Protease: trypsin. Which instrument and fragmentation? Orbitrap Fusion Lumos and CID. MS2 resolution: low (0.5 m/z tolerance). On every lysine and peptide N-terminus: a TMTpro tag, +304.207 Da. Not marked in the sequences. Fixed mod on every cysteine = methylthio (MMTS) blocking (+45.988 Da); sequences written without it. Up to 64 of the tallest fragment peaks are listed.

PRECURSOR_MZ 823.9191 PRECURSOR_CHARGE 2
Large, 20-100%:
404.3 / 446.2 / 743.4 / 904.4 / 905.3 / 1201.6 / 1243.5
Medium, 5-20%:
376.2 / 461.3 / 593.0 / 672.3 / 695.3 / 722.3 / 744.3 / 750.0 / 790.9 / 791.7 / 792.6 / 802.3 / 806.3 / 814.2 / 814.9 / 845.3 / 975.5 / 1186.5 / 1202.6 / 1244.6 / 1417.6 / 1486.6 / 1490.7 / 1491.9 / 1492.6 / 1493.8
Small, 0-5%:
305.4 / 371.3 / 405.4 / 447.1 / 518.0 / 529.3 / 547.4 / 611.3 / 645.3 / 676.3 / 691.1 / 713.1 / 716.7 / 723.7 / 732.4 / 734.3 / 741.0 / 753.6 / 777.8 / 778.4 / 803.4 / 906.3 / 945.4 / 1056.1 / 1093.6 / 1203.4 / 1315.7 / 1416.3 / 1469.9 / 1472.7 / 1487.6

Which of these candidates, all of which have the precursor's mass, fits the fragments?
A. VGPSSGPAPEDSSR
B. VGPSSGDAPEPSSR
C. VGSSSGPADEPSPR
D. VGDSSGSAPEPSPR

VGPSSGDAPEPSSR, labeled B. Counting the matched b and y ions gives 8 for A, 13 for B, 6 for C and 7 for D.

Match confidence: secure, 99%
Fragment matches: a1 (376.2), b1 (404.3), b1 isotope (405.4), y4 (446.2), y4 isotope (447.1), b2 (461.3), b4 (645.3), y6 (672.3), b5 (732.4), y7 (743.4), y7 isotope (744.3), precursor-H2O^2+ (814.9), b7 (904.4), b7 isotope (905.3), b8 (975.5), y12 (1186.5), b10 (1201.6), b10 isotope (1202.6), y13 (1243.5), y13 isotope (1244.6), b13 (1472.7)